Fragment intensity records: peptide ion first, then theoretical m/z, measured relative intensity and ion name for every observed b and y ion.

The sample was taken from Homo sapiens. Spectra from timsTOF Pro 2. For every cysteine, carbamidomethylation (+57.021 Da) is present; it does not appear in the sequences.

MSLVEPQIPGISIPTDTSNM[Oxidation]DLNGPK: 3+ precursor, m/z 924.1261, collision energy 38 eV
* 528.314 -> 0.55 y(5)
* 546.753 -> 0.77 y(10)++
* 560.275 -> 1.00 b(5)
* 643.341 -> 0.26 y(6)
* 703.317 -> 0.51 y(13)++
* 785.386 -> 0.78 b(7)
* 790.376 -> 0.75 y(7)
* 888.428 -> 0.79 y(17)++
* 898.470 -> 0.50 b(8)
* 936.954 -> 0.84 y(18)++
* 1106.052 -> 0.49 y(21)++
* 1252.661 -> 0.65 b(12)
* 1308.574 -> 0.41 y(12)
* 1365.745 -> 0.39 b(13)
* 1405.626 -> 0.35 y(13)

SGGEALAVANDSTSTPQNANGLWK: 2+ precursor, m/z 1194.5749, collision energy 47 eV
* 586.283 -> 0.62 b(7)
* 617.341 -> 1.00 y(5)
* 685.352 -> 0.58 b(8)
* 756.389 -> 0.81 b(9)
* 1027.532 -> 0.49 y(9)

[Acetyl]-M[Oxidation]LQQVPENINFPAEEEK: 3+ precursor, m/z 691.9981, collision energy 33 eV
* 276.155 -> 0.80 y(2)
* 405.198 -> 0.99 y(3)
* 425.203 -> 1.00 y(7)++
* 431.196 -> 0.92 b(3)
* 482.225 -> 0.84 y(8)++
* 534.241 -> 0.68 y(4)
* 559.254 -> 0.78 b(4)
* 605.278 -> 0.66 y(5)
* 658.323 -> 0.92 b(5)
* 660.309 -> 0.30 y(11)++
* 702.330 -> 0.85 y(6)
* 708.836 -> 0.95 y(12)++
* 822.399 -> 0.88 y(14)++
* 849.399 -> 0.53 y(7)
* 963.442 -> 0.38 y(8)
* 1076.526 -> 0.60 y(9)
* 1190.569 -> 0.51 y(10)
* 1319.611 -> 0.35 y(11)
* 1416.664 -> 0.44 y(12)

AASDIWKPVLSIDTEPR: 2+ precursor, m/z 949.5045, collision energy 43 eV
* 345.140 -> 1.00 b(4)
* 644.304 -> 0.69 b(6)
* 772.399 -> 0.80 b(7)
* 930.489 -> 0.96 y(8)
* 968.520 -> 0.26 b(9)
* 1126.610 -> 0.43 y(10)
* 1440.785 -> 0.38 y(12)

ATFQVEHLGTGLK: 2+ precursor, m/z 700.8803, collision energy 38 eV
* 317.218 -> 1.00 y(3)
* 320.160 -> 0.54 b(3)
* 418.266 -> 0.39 y(4)
* 448.219 -> 0.73 b(4)
* 475.287 -> 0.85 y(5)
* 547.287 -> 0.73 b(5)
* 588.372 -> 0.94 y(6)
* 676.330 -> 0.62 b(6)
* 725.430 -> 0.74 y(7)
* 813.389 -> 0.77 b(7)
* 854.473 -> 0.64 y(8)
* 926.473 -> 0.32 b(8)
* 953.541 -> 0.78 y(9)
* 983.495 -> 0.54 b(9)
* 1081.600 -> 0.63 y(10)
* 1084.542 -> 0.39 b(10)
* 1141.564 -> 0.54 b(11)
* 1228.668 -> 0.46 y(11)
* 1254.648 -> 0.43 b(12)
* 1329.716 -> 0.62 y(12)

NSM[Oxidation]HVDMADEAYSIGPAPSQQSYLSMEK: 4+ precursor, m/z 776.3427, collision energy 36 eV
* 276.155 -> 0.63 y(2)
* 349.118 -> 0.31 b(3)
* 407.196 -> 0.41 y(3)
* 416.160 -> 0.35 b(7)++
* 494.228 -> 0.53 y(4)
* 509.192 -> 0.88 b(9)++
* 573.713 -> 0.46 b(10)++
* 585.245 -> 0.27 b(5)
* 607.312 -> 0.43 y(5)
* 609.232 -> 0.57 b(11)++
* 649.308 -> 0.33 y(11)++
* 684.827 -> 0.28 y(12)++
* 690.763 -> 0.36 b(12)++
* 700.272 -> 0.54 b(6)
* 733.353 -> 1.00 y(13)++
* 734.279 -> 0.70 b(13)++
* 761.864 -> 0.51 y(14)++
* 770.375 -> 0.26 y(6)
* 818.406 -> 0.36 y(15)++
* 819.332 -> 0.47 b(15)++
* 831.312 -> 0.43 b(7)
* 857.407 -> 0.35 y(7)
* 861.922 -> 0.60 y(16)++
* 902.349 -> 0.56 b(8)
* 985.466 -> 0.40 y(8)
* 1017.376 -> 0.43 b(9)
* 1146.419 -> 0.08 b(10)
* 1217.456 -> 0.25 b(11)
* 1297.609 -> 0.19 y(11)
* 1580.636 -> 0.18 b(14)

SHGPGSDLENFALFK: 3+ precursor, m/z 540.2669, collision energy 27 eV
* 376.172 -> 0.92 b(8)++
* 436.194 -> 0.44 b(5)
* 478.302 -> 0.70 y(4)
* 523.226 -> 0.70 b(6)
* 625.371 -> 0.56 y(5)
* 638.253 -> 0.36 b(7)
* 739.414 -> 0.78 y(6)
* 751.337 -> 1.00 b(8)
* 868.456 -> 0.39 y(7)
* 880.380 -> 0.54 b(9)